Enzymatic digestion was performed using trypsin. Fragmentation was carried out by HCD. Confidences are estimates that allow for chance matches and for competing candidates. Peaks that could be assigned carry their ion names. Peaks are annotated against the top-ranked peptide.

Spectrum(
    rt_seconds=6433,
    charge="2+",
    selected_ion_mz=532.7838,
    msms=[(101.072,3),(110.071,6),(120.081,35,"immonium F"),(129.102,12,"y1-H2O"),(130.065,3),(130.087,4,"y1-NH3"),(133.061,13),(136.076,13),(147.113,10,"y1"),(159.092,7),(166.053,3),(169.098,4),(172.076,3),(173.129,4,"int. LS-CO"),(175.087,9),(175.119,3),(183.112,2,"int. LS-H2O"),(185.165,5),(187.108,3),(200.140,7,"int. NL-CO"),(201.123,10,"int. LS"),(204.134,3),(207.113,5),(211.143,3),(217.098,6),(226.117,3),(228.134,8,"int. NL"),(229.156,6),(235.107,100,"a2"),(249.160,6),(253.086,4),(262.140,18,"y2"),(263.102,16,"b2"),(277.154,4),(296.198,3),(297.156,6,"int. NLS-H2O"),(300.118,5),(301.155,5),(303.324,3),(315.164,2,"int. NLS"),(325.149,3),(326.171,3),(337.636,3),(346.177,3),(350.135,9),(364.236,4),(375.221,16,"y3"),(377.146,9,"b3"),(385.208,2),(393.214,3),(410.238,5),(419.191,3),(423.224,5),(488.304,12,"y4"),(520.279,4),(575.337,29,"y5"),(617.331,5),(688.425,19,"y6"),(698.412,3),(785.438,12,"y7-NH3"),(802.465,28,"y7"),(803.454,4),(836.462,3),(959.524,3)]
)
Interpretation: DFNLSLLDK 0.99
Elemental formula: C48H77N11O16; Mass error: -1.8 ppm; Backbone bonds with an ion: 7 of 8; Protein match: Pdc12p (PDC12, A0A1D8PLD6); Position in protein: 28-36; Taxon: Candida albicans; Neutral mass: 1063.553 Da; Residues the ladder does not order: D1-F2